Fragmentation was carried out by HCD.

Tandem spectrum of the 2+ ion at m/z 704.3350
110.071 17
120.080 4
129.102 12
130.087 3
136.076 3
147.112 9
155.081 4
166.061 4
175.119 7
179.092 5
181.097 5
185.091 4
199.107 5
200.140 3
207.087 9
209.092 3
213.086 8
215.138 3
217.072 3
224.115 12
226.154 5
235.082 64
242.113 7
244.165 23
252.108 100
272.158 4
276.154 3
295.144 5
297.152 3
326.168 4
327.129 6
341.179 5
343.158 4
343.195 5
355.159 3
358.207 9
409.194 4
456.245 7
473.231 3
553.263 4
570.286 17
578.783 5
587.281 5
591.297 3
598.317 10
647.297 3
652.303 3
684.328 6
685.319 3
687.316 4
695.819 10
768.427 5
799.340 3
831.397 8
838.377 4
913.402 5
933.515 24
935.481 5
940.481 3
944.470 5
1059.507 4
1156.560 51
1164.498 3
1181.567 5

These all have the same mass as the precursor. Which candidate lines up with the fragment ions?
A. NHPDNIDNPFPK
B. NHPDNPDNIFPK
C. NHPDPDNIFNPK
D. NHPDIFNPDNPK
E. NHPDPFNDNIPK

D

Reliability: near certain
Peak labels: 110.07 (Imm-H), 120.08 (Imm-F), 129.10 (y1-H2O), 130.09 (y1-NH3), 147.11 (y1), 185.09 (internal PD-CO), 213.09 (internal PD), 224.12 (a2), 226.15 (y2-H2O), 235.08 (b2-NH3), 244.17 (y2), 252.11 (b2), 326.17 (internal PDI), 327.13 (internal NPD), 341.18 (y3-NH3), 358.21 (y3), 473.23 (y4), 553.26 (y5-NH3), 570.29 (y5), 578.78 (y10^2), 587.28 (internal PDIFN), 684.33 (y6), 695.82 (precursor-NH3^2), 831.40 (y7), 838.38 (b7), 1059.51 (y9), 1156.56 (y10), 1164.50 (b10)